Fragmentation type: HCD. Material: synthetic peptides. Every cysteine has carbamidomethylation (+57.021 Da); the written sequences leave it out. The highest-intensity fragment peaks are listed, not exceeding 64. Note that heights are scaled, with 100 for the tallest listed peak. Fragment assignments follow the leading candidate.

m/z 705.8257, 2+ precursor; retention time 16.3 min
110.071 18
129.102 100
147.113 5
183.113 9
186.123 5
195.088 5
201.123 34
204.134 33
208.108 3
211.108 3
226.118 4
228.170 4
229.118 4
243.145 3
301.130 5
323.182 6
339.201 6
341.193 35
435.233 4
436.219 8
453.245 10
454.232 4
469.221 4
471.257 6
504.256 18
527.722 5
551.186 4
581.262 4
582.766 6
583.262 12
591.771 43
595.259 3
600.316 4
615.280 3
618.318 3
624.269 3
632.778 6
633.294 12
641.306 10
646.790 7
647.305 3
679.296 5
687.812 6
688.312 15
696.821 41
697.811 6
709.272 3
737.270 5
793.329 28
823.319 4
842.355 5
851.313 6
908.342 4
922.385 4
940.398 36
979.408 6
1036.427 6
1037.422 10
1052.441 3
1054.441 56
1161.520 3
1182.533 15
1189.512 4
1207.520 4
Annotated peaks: 147.113 (y1), 204.134 (y2), 341.193 (y3), 504.256 (y4), 633.294 (y5), 793.329 (y6), 940.398 (y7), 1054.441 (y8), 527.722 (y8^2), 1182.533 (y9), 591.771 (y9^2), 641.306 (y10^2), 229.118 (b2), 471.257 (b4), 618.318 (b5), 1207.520 (b9), 632.778 (b10^2), 129.102 (y1-18), 186.123 (y2-18), 323.182 (y3-18), 922.385 (y7-18), 1036.427 (y8-18), 1037.422 (y8-17), 582.766 (y9-18^2), 583.262 (y9-17^2), 211.108 (b2-18), 339.201 (b3-18), 453.245 (b4-18), 454.232 (b4-17), 600.316 (b5-18), 1052.441 (b8-18), 1189.512 (b9-18), 595.259 (b9-18^2), 201.123 (a2), 696.821 (precursor-18^2), 195.088 (HG internal), 228.170 (VK internal), 243.145 (KN internal), 301.130 (YH internal), 110.071 (immonium H)
Best hit: EVKNFCEYHGK
Conf.: near certain, 99%
Modifications: only the fixed ones
Chemical formula: C62H91N17O19S
Theoretical neutral mass: 1409.6398 Da
Observed mass: 1409.637 Da
Order not fixed by the main ion series: none